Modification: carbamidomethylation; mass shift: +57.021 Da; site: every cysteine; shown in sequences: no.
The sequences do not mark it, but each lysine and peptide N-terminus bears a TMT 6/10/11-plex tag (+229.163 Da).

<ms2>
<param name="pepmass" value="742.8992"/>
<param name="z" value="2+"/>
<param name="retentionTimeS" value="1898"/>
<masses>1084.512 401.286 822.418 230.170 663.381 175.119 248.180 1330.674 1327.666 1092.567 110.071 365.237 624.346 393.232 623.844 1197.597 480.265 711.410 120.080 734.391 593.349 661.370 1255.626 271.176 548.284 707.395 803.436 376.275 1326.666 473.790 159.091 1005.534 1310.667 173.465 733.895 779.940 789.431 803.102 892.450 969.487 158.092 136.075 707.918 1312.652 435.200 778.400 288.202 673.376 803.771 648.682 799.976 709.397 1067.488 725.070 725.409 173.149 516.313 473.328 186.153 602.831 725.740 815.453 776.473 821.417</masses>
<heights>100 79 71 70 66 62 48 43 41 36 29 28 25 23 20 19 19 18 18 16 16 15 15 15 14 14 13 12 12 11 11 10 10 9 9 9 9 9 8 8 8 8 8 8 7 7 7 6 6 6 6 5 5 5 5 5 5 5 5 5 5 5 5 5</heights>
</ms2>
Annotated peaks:
175.119: y1 +R
288.202: y2 +L
401.286: y3 +I
516.313: y4 +D
663.381: y5 +F
892.450: y7 +ND
1005.534: y8 +L
1092.567: y9 +S
393.232: b1 +Y
480.265: b2 +S
593.349: b3 +L
707.395: b4 +N
822.418: b5 +D
969.487: b6 +F
1084.512: b7 +D
1197.597: b8 +I
158.092: y1-17
271.176: y2-17
1067.488: b7-17
365.237: a1
733.895: precursor-18^2
734.391: precursor-17^2
120.080: imm F
136.075: imm Y
230.170: cleaved tag
Call: YSLNDFDILR
Assignment confidence: 0.99
Other contenders: n/a
PTMs: only the fixed ones
Chemical formula: C65[13C]4H106N15[15N]O20
Theoretical neutral mass: 1483.7874 Da
Precursor mass error: -2.4 ppm
Intensity explained: 60%
Species: Chaetomium thermophilum
Observed mass: 1483.784 Da

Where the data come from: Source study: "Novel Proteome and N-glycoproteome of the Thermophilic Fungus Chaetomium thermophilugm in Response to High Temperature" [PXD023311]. The sample is from Thermochaetoides thermophila. Recorded for this sample: strain: CGMCC 3.17990; material: mycelium; medium: CCM medium; time: 3 days growth; temperature: 30, 50 and 55 °C mixed in one TMT set; fraction: 7. Enzyme used for proteolysis: trypsin. Instrument and fragmentation method: Q Exactive Plus, HCD.